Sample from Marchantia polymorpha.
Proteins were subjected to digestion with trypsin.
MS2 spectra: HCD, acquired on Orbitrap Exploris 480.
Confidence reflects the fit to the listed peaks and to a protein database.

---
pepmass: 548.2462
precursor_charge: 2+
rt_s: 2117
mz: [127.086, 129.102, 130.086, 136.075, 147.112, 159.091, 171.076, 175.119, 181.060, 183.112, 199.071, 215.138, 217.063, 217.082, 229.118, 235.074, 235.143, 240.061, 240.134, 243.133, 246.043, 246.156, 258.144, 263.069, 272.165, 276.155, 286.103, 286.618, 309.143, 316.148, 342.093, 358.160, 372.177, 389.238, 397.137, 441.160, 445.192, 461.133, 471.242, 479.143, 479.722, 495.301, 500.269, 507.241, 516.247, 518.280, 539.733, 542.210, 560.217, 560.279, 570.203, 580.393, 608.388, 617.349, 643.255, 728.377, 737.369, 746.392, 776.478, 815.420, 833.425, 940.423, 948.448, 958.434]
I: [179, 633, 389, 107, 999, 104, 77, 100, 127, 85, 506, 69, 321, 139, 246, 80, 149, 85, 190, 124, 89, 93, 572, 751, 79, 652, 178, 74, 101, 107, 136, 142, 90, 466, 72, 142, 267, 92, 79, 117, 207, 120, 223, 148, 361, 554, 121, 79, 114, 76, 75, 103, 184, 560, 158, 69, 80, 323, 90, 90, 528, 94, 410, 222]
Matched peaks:
129.102	y1-18
130.086	y1-17
147.112	y1
199.071	b2-64
215.138	int. EI-28
217.082	int. SE
229.118	int. EV
235.074	a2
243.133	int. EI
258.144	y2-18
263.069	b2
276.155	y2
286.103	b3-64
316.148	int. SEV
358.160	int. EVE
372.177	int. EIE
389.238	y3
445.192	int. SEVE
461.133	b4-18
471.242	int. EVEI
479.143	b4
500.269	y4-18
516.247	prec-64^2
518.280	y4
539.733	prec-17^2
617.349	y5
643.255	b6-64
728.377	y6-18
746.392	y6
815.420	y7-18
833.425	y7
948.448	y8
Shortlist:
1. M[Oxidation]DSEVEIEK	confident, 99%
PTMs: oxidation on M1; Calculated mass: 1094.4802 Da; Bond coverage: 8 of 8; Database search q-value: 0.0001; Residues the ladder does not order: none